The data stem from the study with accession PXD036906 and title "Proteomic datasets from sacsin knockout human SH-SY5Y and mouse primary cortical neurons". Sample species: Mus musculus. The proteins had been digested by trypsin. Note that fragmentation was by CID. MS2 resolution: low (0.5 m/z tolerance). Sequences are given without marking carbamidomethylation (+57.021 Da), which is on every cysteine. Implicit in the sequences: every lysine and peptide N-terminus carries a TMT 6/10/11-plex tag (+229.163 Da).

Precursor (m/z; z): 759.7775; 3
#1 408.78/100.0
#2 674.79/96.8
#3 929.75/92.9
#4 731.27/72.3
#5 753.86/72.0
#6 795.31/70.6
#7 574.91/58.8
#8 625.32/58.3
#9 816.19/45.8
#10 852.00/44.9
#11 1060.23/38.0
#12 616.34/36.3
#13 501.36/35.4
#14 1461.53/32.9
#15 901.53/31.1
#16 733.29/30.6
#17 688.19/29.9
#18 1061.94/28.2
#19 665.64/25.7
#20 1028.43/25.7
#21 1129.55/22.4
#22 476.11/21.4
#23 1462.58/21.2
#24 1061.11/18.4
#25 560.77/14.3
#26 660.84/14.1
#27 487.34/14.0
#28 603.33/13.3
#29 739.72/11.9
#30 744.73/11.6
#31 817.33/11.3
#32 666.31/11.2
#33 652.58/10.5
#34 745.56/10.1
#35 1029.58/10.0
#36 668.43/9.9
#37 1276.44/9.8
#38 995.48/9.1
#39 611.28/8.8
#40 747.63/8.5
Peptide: KNDGQFTVIQLVGMLR - firm, 99%
Intensity explained: 75%
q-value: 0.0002
Order taken from the database: K1-Q5, I9-Q10, L15-R16
Explained peaks: 476.11 -> y(4), 688.19 -> y(6), 1028.43 -> y(9), 1129.55 -> y(10), 1276.44 -> y(11), 501.36 -> b(5)^2, 625.32 -> b(7)^2, 674.79 -> b(8)^2, 795.31 -> b(10)^2, 852.00 -> b(11)^2, 901.53 -> b(12)^2, 929.75 -> b(13)^2, 995.48 -> b(14)^2, 665.64 -> b(8)-H2O^2, 408.78 -> b(3)^2 or y(7)^2, 574.91 -> y(5) or b(6)^2, 731.27 -> y(13)^2 or b(9)^2, 816.19 -> y(7) or b(3), 1461.53 -> y(13) or b(9), 753.86 -> parent-H2O^3, 1029.58 -> y(9) 13C